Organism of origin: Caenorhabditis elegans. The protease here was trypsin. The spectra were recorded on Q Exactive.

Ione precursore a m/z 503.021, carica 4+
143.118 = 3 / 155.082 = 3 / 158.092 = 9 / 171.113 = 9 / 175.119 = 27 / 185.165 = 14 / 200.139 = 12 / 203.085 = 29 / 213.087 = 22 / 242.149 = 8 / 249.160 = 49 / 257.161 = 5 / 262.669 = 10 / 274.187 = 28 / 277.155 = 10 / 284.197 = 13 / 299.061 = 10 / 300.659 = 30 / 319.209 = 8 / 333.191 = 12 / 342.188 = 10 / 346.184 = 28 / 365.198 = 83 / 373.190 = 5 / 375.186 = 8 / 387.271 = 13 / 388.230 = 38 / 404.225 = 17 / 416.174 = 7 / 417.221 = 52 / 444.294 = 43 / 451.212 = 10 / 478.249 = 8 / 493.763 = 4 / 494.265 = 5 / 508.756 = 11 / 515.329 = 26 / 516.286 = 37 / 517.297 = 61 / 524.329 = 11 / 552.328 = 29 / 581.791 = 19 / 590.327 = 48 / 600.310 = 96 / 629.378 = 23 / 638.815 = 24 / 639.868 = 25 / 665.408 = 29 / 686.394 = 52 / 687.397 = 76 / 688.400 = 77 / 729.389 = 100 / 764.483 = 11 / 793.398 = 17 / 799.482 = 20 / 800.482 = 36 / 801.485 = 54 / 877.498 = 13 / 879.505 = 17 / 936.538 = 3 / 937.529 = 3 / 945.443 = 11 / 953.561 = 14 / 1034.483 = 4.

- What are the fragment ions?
  - 175.119: y1 +R
- 388.230: y3 +VN
- 600.310: y5 +PD
- 300.659: y5++
- 945.443: y8 +DVM
- 342.188: b3 +ANR
- 552.328: b5 +PI
- 665.408: b6 +L
- 764.483: b7 +V
- 879.505: b8 +D
- 590.327: b11++ +GKD
- 639.868: b12++ +V
- 158.092: a2
- 524.329: a5

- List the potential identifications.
  ANRPILVDGKDVMPDVNR
P(correct): 99%